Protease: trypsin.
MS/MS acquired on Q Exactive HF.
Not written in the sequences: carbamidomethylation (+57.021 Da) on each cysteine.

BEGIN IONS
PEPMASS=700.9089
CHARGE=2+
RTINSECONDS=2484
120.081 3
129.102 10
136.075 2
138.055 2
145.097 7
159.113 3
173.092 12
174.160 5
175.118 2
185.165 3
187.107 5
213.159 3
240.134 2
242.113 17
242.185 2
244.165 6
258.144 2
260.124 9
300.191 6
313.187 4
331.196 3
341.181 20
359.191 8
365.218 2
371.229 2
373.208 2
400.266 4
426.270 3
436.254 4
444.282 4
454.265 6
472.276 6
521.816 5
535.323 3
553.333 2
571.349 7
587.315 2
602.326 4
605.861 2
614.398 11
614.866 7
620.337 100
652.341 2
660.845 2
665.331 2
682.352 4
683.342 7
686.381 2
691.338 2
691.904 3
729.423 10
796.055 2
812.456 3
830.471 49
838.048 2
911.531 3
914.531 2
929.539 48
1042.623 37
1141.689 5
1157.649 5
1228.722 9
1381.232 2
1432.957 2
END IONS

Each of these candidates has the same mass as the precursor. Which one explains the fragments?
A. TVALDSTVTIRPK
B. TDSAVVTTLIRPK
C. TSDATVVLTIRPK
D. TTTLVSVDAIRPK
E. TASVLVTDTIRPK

E, peptide TASVLVTDTIRPK. The b and y ion matches total 4 for A, 3 for B, 4 for C, 3 for D and 18 for E.

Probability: 99%
Fragment assignments:
129.10  y1-H2O
145.10  a2
159.11  SV-CO internal
173.09  b2
185.17  VL-CO internal
187.11  SV internal
213.16  VL internal
240.13  ASV-H2O internal
242.11  b3-H2O
244.17  y2
258.14  ASV internal
260.12  b3
300.19  SVL internal
331.20  a4
341.18  b4-H2O
359.19  b4
365.22  y6^2+
371.23  ASVL internal
400.27  y3
444.28  a5
454.27  b5-H2O
472.28  b5
521.82  y9^2+
553.33  b6-H2O
571.35  b6
605.86  y11-H2O^2+
614.40  y5
614.87  y11^2+
691.90  precursor-H2O^2+
729.42  y6
812.46  y7-H2O
830.47  y7
911.53  y8-H2O
929.54  y8
1042.62  y9
1141.69  y10
1157.65  b11
1228.72  y11